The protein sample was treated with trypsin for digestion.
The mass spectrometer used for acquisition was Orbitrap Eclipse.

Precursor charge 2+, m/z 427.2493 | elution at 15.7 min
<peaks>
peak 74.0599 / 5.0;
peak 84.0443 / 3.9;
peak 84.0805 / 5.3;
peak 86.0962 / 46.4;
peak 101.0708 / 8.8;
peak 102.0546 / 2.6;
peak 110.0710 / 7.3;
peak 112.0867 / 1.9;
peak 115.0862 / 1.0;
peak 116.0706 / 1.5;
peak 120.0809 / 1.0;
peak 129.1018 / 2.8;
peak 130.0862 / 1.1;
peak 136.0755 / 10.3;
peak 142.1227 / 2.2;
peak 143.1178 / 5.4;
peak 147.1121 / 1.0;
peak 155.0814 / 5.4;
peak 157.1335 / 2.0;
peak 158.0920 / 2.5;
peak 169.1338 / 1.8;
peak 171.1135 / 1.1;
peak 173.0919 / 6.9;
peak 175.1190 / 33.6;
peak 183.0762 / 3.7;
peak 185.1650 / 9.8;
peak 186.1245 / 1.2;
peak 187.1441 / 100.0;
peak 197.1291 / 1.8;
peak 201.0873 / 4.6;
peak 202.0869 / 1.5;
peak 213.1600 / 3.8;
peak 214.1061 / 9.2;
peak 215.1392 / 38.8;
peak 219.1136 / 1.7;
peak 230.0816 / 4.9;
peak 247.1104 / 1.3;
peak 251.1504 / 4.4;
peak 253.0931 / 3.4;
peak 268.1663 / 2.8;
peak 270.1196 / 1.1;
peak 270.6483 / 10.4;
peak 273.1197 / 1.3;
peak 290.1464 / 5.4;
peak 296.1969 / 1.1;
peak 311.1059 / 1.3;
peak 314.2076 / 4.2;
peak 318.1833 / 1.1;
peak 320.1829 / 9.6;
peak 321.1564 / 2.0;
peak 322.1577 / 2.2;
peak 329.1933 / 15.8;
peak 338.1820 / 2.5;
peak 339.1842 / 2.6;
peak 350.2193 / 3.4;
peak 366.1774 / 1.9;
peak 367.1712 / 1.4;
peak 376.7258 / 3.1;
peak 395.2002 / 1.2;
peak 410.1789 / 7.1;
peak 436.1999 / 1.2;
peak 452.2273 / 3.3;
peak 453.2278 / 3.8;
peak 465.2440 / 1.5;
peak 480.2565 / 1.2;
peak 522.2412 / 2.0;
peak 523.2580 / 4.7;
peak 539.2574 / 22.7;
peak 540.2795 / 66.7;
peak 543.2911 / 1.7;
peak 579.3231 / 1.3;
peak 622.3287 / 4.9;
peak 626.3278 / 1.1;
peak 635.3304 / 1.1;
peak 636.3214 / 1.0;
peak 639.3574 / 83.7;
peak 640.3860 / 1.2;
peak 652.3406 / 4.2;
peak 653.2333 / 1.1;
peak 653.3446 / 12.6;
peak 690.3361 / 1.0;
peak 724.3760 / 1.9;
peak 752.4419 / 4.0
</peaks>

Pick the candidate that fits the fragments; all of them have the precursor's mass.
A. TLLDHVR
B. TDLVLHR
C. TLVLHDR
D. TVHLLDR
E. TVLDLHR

Choice C (TLVLHDR).

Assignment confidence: 0.99
Annotated peaks:
* 187.1441 = a2
* 639.3574 = y5
* 86.0962 = imm. L/I
* 215.1392 = b2
* 175.1190 = y1
* 270.6483 = y4++
* 185.1650 = internal LV-CO
* 320.1829 = y5++
* 110.0710 = imm. H
* 410.1789 = y3-NH3
* 290.1464 = y2
* 74.0599 = a1
* 622.3287 = y5-NH3
* 523.2580 = y4-NH3
* 251.1504 = internal LH
* 314.2076 = b3
* 752.4419 = y6
* 213.1600 = internal LV
* 253.0931 = internal HD
* 350.2193 = internal VLH
* 376.7258 = y6++
* 158.0920 = y1-NH3
* 112.0867 = imm. R-NH3
* 366.1774 = internal LHD
* 197.1291 = b2-H2O
* 465.2440 = internal VLHD
* 273.1197 = y2-NH3
* 296.1969 = b3-H2O